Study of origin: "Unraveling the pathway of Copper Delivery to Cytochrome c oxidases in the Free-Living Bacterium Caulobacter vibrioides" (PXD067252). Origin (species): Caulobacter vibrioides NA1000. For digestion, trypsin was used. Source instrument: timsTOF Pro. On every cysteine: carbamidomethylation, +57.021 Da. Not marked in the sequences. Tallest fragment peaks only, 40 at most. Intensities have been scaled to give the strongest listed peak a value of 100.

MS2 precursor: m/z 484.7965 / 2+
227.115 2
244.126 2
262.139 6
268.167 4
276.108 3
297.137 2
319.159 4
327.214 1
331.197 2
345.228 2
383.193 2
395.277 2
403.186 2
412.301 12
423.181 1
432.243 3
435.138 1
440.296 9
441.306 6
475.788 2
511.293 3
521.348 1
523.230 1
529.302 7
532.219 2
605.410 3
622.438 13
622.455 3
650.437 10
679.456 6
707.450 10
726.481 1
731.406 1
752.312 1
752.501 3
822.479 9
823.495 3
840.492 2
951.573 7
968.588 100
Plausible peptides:
1. RLGLPLGDK (99%)
Mods: none | Chemical formula: C43H77N13O12 | Source protein: Abi superfamily/CAAX amino terminal protease (CCNA_03885, A0A0H3IC28) | Measured neutral mass: 967.578 Da
Matched peaks: 262.139 -> y2, 319.159 -> y3, 432.243 -> y4, 529.302 -> y5, 327.214 -> b3, 440.296 -> b4, 650.437 -> b6, 707.450 -> b7, 822.479 -> b8, 244.126 -> y2-H2O, 511.293 -> y5-H2O, 345.228 -> b7-H2O++, 412.301 -> a4, 622.438 -> a6, 679.456 -> a7, 475.788 -> prec-H2O++, 968.588 -> prec, 383.193 -> int PLGD